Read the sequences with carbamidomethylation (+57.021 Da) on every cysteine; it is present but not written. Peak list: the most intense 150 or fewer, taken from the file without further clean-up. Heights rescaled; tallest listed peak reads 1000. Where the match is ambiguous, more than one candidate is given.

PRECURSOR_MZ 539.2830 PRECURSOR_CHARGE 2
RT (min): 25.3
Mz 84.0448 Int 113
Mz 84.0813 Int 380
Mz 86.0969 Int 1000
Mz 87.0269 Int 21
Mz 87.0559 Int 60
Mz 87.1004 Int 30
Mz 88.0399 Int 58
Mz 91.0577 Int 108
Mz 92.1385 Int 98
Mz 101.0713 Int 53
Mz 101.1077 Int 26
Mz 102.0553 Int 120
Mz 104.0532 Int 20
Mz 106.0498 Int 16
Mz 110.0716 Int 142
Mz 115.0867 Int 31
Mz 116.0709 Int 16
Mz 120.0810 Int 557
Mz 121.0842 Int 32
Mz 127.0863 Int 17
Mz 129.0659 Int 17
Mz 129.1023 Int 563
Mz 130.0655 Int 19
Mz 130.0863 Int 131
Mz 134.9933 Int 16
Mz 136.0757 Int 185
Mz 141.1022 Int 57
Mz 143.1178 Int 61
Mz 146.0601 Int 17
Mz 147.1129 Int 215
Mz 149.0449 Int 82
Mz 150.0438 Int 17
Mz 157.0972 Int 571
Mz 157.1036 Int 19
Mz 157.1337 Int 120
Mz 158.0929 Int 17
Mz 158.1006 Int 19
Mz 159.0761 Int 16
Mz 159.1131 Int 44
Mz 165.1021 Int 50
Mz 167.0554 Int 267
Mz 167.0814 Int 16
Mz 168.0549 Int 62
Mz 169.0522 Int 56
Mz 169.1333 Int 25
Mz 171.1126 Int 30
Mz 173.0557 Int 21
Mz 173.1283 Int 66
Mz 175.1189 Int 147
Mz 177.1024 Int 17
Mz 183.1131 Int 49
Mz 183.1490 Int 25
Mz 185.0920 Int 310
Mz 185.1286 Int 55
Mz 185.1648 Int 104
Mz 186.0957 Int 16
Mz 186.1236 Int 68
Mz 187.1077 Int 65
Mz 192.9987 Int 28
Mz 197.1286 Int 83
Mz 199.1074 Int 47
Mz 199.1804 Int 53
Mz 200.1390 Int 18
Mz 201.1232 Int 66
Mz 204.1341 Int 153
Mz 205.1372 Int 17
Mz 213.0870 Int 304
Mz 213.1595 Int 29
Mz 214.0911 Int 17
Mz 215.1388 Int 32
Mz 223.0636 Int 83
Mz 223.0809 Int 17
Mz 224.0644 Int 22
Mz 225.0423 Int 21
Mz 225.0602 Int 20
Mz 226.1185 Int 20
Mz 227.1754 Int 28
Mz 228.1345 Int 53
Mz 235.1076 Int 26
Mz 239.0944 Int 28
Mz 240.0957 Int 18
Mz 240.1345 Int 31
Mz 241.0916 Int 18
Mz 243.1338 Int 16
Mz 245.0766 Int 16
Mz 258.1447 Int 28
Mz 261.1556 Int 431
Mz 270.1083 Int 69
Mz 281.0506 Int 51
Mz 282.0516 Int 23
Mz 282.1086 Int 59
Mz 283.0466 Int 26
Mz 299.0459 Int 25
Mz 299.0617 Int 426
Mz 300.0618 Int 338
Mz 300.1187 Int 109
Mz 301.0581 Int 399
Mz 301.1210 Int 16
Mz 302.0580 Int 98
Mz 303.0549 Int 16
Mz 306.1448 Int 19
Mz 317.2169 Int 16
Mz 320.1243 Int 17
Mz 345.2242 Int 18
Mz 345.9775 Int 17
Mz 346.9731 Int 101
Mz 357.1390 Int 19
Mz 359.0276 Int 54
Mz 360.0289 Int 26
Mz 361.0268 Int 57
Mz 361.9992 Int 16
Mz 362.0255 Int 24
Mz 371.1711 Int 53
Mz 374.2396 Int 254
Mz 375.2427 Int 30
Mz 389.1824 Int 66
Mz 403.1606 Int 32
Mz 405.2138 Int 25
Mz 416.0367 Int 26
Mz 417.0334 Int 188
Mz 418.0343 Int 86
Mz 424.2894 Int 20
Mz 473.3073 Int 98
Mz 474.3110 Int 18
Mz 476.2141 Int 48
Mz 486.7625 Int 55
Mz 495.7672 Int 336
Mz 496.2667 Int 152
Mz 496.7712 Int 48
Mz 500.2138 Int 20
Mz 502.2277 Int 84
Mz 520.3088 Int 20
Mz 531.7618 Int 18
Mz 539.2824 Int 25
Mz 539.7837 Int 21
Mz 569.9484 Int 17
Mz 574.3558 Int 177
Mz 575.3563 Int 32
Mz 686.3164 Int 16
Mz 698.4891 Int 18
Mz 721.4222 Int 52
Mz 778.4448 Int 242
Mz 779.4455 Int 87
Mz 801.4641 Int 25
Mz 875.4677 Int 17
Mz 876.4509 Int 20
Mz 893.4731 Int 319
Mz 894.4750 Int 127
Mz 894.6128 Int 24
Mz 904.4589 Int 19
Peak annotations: 147.11 y1 | 204.13 y2 | 261.16 y3 | 374.24 y4 | 473.31 y5 | 574.36 y6 | 721.42 y7 | 778.44 y8 | 893.47 y9 | 495.77 y10(2+) | 185.09 b2 | 300.12 b3 | 357.14 b4 | 129.10 y1-H2O | 130.09 y1-NH3 | 186.12 y2-H2O | 187.11 y2-NH3 | 875.47 y9-H2O | 876.45 y9-NH3 | 486.76 y10-H2O(2+) | 167.08 b2-H2O | 282.11 b3-H2O | 686.32 b7-H2O | 157.10 a2 | 539.28 precursor(2+) | 143.12 internal IG-CO | 171.11 internal IG | 173.06 internal DG | 173.13 internal TV-CO | 183.11 internal TV-H2O | 185.16 internal VI-CO | 201.12 internal TV | 213.09 internal PD | 213.16 internal VI | 228.13 internal IGG | 270.11 internal PDG | 306.14 internal GFT | 320.12 internal DGF | 405.21 internal GFTV | 84.08 imm K-NH3 | 86.10 imm L/I | 88.04 imm D | 101.11 imm K | 120.08 imm F | 87.10 imm L/I+i | 121.08 imm F+i | 186.10 b2+i | 205.14 y2+i | 214.09 internal PD+i | 301.12 b3+i | 375.24 y4+i | 474.31 y5+i | 496.27 y10(2+)+i | 496.77 y10(2+)+2i | 539.78 precursor(2+)+i | 575.36 y6+i | 779.45 y8+i | 894.48 y9+i
Sequence: SPDGFTVIGGK - 0.99
Theoretical neutral mass: 1076.5502 Da
Bond coverage: 10 of 10
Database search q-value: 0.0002
Protein: D-alanyl-D-alanine carboxypeptidase DacB (dacB_1, C7GEA5)
Organism: Roseburia intestinalis

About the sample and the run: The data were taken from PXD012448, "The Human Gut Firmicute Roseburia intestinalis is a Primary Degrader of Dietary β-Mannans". Sample species: Roseburia intestinalis L1-82. Mid-exponential cultures; bead-beating lysis, TCA precipitation, SDS-PAGE cut into five slices, in-gel tryptic digestion, C18 ZipTip desalting; nanoLC-MS/MS on Q Exactive; MaxQuant label-free quantification. Proteins were subjected to digestion with trypsin. Tandem mass spectra were obtained on Q Exactive by means of HCD fragmentation.